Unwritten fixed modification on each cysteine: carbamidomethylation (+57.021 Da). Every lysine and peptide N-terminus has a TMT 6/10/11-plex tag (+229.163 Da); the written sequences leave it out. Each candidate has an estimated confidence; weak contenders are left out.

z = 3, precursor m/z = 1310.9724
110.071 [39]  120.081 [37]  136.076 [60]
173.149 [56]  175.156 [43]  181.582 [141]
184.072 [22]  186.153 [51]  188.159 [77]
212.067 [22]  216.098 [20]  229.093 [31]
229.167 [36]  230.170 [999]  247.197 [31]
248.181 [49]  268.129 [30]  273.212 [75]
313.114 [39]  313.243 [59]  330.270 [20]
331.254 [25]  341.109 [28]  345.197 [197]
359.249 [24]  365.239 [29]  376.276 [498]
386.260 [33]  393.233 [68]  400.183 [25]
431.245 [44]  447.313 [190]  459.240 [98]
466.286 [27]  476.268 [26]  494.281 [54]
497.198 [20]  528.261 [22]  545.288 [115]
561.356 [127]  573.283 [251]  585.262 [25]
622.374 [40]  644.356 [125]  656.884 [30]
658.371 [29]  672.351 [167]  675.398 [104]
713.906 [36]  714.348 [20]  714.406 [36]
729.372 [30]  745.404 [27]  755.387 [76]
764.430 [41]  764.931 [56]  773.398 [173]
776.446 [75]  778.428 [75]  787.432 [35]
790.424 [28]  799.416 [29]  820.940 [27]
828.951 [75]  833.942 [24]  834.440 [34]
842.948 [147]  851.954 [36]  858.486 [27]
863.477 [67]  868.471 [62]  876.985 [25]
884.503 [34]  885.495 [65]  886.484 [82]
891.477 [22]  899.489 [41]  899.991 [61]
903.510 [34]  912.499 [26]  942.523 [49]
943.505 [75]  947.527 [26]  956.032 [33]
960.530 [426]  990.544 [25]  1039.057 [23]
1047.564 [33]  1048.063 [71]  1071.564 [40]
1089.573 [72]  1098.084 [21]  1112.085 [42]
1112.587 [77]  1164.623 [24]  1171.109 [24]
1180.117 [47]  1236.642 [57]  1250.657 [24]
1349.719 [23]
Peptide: DNNVTIKS(+79.97)NEELLSNEY(+79.97)LFEPSTNNAK
Match probability: 50%
Close rivals: DNNVTIKS(+79.97)NEELLS(+79.97)NEYLFEPSTNNAK (45%)
Too few site-determining ions to place the modification firmly.
Species: Plasmodium falciparum
Marked peaks for the first candidate:
376.276 → y1+
447.313 → y2+
561.356 → y3+
675.398 → y4+
776.446 → y5+
863.477 → y6+
960.530 → y7+
1089.573 → y8+
545.288 → y8++
1236.642 → y9+
1349.719 → y10+
345.197 → b1+
459.240 → b2+
573.283 → b3+
672.351 → b4+
773.398 → b5+
886.484 → b6+
622.374 → b7++
359.249 → y1-NH3+
658.371 → y4-NH3+
942.523 → y7-H2O+
943.505 → y7-NH3+
1071.564 → y8-H2O+
755.387 → b5-H2O+
868.471 → b6-H2O+
656.884 → b8-H3PO4++
713.906 → b9-H3PO4++
778.428 → b10-H3PO4++
842.948 → b11-H3PO4++
899.489 → b12-H3PO4++
956.032 → b13-H3PO4++
431.245 → a2+
644.356 → a4+
745.404 → a5+
858.486 → a6+
216.098 → internal-TN
229.093 → internal-NN
400.183 → internal-PSTN
585.262 → internal-PSTNNA
120.081 → immonium F
136.076 → immonium Y
230.170 → intact tag
714.406 → b9-H3PO4++ isotope
899.991 → b12-H3PO4++ isotope

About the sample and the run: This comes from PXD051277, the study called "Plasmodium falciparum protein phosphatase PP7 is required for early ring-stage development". The sample material stems from Plasmodium falciparum 3D7. Recorded for this sample: strain: 3D7 DiCre PP7-HA:loxP; material: schizonts (saponin-lysed parasite pellet); medium: RPMI 1640 with Albumax II in human erythrocytes; extract: SMOAC phosphopeptide enrichment, basic reversed-phase fractionation; tmt channels: vehicle (DMSO) vs rapamycin-induced PP7 disruption, 5 each; fraction: fraction 4. Proteins were cut into peptides with trypsin. For these measurements the instrument was Orbitrap Eclipse and fragmentation was done by HCD.